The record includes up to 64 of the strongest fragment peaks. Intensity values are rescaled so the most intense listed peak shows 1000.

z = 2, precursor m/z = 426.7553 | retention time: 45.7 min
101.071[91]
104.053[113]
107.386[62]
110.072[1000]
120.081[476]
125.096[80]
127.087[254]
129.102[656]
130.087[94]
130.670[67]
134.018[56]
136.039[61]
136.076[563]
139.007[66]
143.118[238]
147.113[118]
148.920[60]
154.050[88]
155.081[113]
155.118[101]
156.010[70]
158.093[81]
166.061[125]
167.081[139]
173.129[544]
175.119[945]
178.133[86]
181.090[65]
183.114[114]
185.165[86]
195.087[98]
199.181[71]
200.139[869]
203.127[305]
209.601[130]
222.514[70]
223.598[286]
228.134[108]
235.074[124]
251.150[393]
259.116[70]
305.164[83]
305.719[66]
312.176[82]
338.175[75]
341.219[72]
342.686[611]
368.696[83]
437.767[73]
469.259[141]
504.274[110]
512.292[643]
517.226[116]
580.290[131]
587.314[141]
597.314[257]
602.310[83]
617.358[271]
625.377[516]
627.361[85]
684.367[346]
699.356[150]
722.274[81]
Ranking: {"NLISHLR": "tentative, 60%"}
Matched peaks: 175.119 [y1], 512.292 [y4], 625.377 [y5], 228.134 [b2], 341.219 [b3], 158.093 [y1-17], 200.139 [a2], 110.072 [imm. H]

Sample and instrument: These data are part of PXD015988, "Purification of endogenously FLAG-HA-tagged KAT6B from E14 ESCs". Sample origin: Mus musculus. Recorded for this sample: strain: E14 embryonic stem cells; material: nuclear extract; genotype: endogenous N-terminal FLAG-HA-tagged Kat6b; treatment: FLAG affinity purification, bait KAT6B; extract: anti-FLAG pull-down eluate, in-gel trypsin digest. The digestion used trypsin. Precursors were fragmented using HCD; instrument: Orbitrap Fusion Lumos.